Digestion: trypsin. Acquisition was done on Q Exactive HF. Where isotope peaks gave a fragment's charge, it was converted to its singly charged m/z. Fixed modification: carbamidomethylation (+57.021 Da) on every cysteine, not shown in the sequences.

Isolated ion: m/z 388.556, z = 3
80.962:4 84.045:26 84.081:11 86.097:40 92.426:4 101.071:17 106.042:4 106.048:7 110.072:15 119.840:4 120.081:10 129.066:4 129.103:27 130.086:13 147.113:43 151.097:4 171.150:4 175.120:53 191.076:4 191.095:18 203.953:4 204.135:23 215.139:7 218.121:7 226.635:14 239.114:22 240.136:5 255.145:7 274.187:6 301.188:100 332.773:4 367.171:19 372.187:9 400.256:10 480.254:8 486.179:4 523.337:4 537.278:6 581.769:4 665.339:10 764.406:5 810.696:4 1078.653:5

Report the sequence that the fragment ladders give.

Precursor record: m/z 388.556 | charge 3+ | neutral mass 1162.646 Da.

Starting from water plus a proton (19.018), the y series reads from the C-terminus:
y1 147.113: +128.095 = K
y2 204.135: +57.022 = G
y3 301.188: +97.053 = P
y4 400.256: +99.068 = V
Last y ion to whole peptide (MH+): 763.40 = a gap, left open

b ladder, read from the N-terminal end, beginning with a proton (1.007):
b2 239.114: +238.107 = possibly H + T (order not shown)
b3 367.171: +128.057 = Q
b4 480.254: +113.083 = L/I
b5 537.278: +57.024 = G
b6 665.339: +128.061 = Q
b7 764.406: +99.067 = V

Result: <238.107>QLGQVVPGK, incomplete where a mass is shown. Leu and Ile weigh the same, so both are written L.

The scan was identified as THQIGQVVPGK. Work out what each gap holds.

TH accounts for the 238.107 gap (calc. 238.107).
Calculated mass 1162.646 Da; observed 1162.646 Da.

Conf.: very high
Fragment assignments:
y3+ 301.188
y1+ 147.113
imm(L/I) 86.097
y1-H2O+ 129.103
imm(Q-NH3) 84.045
y2+ 204.135
b2+ 239.114
b3+ 367.171
imm(Q) 101.071
imm(H) 110.072
y1-NH3+ 130.086
imm(K-NH3) 84.081
b6+ 665.339
y4+ 400.256
b4+ 480.254
b5+ 537.278
b7+ 764.406
y3++ 151.097